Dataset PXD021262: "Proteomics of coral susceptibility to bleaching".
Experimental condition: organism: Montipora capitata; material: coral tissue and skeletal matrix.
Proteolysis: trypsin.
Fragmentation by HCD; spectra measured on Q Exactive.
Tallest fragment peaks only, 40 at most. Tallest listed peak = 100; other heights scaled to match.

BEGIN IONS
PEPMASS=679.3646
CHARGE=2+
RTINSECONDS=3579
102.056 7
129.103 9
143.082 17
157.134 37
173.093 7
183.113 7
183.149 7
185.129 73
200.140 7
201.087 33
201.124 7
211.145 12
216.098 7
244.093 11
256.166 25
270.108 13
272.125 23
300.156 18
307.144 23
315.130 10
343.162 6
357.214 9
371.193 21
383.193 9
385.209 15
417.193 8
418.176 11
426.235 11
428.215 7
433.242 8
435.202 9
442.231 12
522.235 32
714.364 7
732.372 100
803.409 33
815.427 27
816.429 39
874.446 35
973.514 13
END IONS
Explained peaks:
307.14  y2 +C[+57.0215]K
435.20  y3 +Q
522.24  y4 +S
732.37  y6 +PI
803.41  y7 +A
874.45  y8 +A
973.51  y9 +V
185.13  b2 +IA
256.17  b3 +A
385.21  b4 +E
129.10  y1-H2O
417.19  y3-H2O
418.18  y3-NH3
714.36  y6-H2O
157.13  a2
357.21  a4
143.08  int(AA)
173.09  int(AE-CO)
183.11  int(IS-H2O)
183.15  int(PI-CO)
201.09  int(AE)
201.12  int(IS)
211.15  int(PI)
216.10  int(SQ)
272.13  int(AAE)
300.16  int(AEV)
371.19  int(AAEV)
426.24  int(PISQ)
102.06  immonium E
Plausible peptides:
1. IAAEVAAPISQC[+57.0215]K 0.99
Molecular formula: C58H100N16O19S
Share of listed intensity explained: 81%
Bonds covered: 9 of 12
Measured neutral mass: 1356.715 Da
Residues whose order the peaks leave open: I1-A2, P8-I9, C12-K13